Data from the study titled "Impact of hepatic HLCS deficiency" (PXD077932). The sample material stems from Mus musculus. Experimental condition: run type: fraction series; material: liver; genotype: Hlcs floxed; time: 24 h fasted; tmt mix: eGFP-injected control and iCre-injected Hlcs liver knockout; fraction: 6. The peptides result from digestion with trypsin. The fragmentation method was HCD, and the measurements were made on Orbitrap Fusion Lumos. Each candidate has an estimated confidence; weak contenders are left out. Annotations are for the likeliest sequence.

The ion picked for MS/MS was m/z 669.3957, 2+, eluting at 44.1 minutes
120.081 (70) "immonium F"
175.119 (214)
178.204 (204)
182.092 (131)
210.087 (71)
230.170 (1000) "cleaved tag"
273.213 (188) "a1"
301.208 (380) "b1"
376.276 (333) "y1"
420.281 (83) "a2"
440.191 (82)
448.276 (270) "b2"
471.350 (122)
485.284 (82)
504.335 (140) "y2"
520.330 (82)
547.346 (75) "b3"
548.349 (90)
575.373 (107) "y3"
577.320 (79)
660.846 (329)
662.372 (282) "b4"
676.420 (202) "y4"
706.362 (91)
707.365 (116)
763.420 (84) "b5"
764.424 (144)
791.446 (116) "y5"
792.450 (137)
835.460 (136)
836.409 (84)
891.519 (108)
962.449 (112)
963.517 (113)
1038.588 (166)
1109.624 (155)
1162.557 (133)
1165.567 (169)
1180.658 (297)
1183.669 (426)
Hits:
1. [TMT6plex]-AFVDTAQK[TMT6plex] (0.99)
PTMs: a TMT 6/10/11-plex tag on the N-terminus and a TMT 6/10/11-plex tag on K8 | Formula: C55[13C]8H102N12[15N]2O17 | Calculated mass: 1336.7756 Da | Error: +0.9 ppm | Explained intensity: 46% | Bonds covered: 7 of 7 | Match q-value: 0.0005 | Species: Mus musculus